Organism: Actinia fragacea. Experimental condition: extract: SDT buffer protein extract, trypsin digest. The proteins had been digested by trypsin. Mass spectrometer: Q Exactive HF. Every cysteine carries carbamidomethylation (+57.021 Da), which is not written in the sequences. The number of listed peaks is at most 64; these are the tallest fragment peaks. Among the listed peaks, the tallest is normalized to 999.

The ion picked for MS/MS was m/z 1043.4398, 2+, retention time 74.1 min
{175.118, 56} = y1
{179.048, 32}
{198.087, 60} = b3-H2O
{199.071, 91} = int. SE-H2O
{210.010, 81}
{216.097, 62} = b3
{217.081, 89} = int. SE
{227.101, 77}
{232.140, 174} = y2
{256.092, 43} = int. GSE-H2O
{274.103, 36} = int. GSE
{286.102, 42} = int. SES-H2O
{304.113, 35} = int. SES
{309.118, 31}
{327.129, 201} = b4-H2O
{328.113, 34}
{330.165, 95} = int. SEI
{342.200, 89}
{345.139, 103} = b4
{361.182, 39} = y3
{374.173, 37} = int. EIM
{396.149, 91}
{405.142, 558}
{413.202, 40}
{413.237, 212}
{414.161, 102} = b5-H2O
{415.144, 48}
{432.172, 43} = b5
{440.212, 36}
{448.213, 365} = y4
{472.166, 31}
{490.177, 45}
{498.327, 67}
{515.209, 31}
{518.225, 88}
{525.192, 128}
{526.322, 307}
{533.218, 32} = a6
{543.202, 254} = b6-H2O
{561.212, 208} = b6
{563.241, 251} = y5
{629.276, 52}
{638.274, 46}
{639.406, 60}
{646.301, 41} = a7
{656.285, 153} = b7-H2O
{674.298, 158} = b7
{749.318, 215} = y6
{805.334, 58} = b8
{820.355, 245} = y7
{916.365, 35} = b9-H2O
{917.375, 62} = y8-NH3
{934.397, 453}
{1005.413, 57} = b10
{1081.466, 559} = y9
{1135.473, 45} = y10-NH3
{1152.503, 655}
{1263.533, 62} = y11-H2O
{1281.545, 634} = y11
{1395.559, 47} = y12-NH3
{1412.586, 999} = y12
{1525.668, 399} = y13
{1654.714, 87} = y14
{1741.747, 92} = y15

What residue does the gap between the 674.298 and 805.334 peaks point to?
Between the peaks lies a gap of 131.036, matching methionine (M), for which the residue mass is 131.040.

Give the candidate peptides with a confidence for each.
1) AGSESEIMEAFNAWDSEGR (very strong)